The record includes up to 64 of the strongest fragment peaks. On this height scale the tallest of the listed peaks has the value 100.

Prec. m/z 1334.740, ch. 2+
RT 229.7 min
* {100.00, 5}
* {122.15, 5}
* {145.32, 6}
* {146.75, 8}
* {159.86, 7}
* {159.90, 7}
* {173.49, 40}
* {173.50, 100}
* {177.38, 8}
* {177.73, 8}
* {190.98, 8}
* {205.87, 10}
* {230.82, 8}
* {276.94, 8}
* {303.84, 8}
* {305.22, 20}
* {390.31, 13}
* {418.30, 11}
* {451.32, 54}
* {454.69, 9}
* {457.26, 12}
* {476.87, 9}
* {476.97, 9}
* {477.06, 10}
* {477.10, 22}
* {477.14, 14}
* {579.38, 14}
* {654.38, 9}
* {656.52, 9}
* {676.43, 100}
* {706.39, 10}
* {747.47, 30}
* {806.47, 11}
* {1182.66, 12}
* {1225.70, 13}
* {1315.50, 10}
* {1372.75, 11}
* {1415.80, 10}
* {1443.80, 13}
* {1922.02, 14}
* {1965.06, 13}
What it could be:
1. [Acetyl]-AAPRPPPAISVSVSAPAFYAPQK[TMTpro] (strong)
Modifications: acetylation on the N-terminus and a TMTpro tag on K23
Calculated mass: 2667.4709 Da
Intensity explained: 40%
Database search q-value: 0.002
Source protein: Zyxin (Zyx, Q62523)
Position in protein: 2-24
Precursor neutral mass: 2667.465 Da
Fragment assignments:
intact tag	305.22
y1	451.32
y2	579.38
y3	676.43
y4	747.47
y8	1225.70
b14	1372.75
a15	1415.80
b15	1443.80
b19	1922.02

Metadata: The sample was prepared from Mus musculus. Cleavage enzyme: trypsin. The instrument was Orbitrap Fusion, and the fragmentation method was HCD.